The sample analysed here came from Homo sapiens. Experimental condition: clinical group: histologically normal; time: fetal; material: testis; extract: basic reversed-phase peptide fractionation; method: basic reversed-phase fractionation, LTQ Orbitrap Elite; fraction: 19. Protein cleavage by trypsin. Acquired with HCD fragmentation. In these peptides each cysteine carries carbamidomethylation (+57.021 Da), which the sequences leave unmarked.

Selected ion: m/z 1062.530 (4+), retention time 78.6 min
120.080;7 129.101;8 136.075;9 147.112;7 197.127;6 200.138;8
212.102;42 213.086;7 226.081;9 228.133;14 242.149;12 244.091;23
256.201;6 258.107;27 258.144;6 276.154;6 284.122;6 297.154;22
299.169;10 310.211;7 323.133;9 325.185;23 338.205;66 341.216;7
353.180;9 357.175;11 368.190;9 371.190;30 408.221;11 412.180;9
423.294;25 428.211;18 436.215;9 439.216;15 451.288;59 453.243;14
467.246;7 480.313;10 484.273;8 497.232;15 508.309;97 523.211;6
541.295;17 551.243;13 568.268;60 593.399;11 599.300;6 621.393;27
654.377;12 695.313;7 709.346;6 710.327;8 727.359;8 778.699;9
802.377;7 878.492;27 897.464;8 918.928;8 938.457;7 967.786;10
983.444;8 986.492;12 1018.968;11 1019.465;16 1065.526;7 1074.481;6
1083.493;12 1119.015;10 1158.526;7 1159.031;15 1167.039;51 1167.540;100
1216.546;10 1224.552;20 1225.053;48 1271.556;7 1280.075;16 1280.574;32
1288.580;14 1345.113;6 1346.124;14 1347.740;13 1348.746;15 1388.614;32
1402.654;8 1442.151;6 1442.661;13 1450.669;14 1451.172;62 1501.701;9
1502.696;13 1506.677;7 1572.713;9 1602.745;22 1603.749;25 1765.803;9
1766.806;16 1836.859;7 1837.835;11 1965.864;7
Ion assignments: y1-H2O at 129.10; Y immonium at 136.08; y1 at 147.11; a2 at 197.13; LN-CO internal at 200.14; PN internal at 212.10; DP internal at 213.09; NE-H2O internal at 226.08; LN internal at 228.13; IQ internal at 242.15; NE internal at 244.09; QE internal at 258.11; y2-H2O at 258.14; y2 at 276.15; DPA internal at 284.12; PAQ internal at 297.15; GIQ internal at 299.17; a3 at 310.21; PNI internal at 325.19; b3 at 338.21; LLN internal at 341.22; IQE-H2O internal at 353.18; LNE internal at 357.18; PAQA internal at 368.19; IQE internal at 371.19; QDPA internal at 412.18; a4 at 423.29; GIQE internal at 428.21; y3 at 439.22; b4 at 451.29; PNIQ internal at 453.24; a5 at 480.31; IQEL internal at 484.27; PAQAE internal at 497.23; b5 at 508.31; PNIQD internal at 568.27; a6 at 593.40; b6 at 621.39; b8 at 878.49; y14++ at 918.93; y15++ at 983.44; y16++ at 1018.97; y16++ isotope at 1019.47; y8 at 1065.53; y17-NH3++ at 1074.48; y19-NH3++ at 1158.53; y19-NH3++ isotope at 1159.03; y19++ at 1167.04; y19++ isotope at 1167.54; y20++ at 1224.55; y20++ isotope at 1225.05; y21-NH3++ at 1280.08; y21-NH3++ isotope at 1280.57; y21++ at 1288.58; y22++ at 1345.11; b12 at 1347.74; b12 isotope at 1348.75; y10 at 1388.61; y24-NH3++ at 1442.15; y24-NH3++ isotope at 1442.66; y24++ at 1450.67; y11 at 1501.70; y11 isotope at 1502.70; y25-NH3++ at 1506.68; y12 at 1602.75; y12 isotope at 1603.75; y13 at 1765.80; y13 isotope at 1766.81; y14 at 1836.86
Call: (-17.03)-QILLGIQELLNEPNIQDPAQAEAYTIYCQNRVEYEK [confident, 99%]
Chemical formula: C188H292N48O62S; Matched intensity: 80%; Bonds covered: 21 of 35; Protein's organism: Homo sapiens; Order not shown by the fragments: Q1-L3, Q7-E8, L9-E12, P13-N14, P18-Q20, Y27-C28, Q29-E33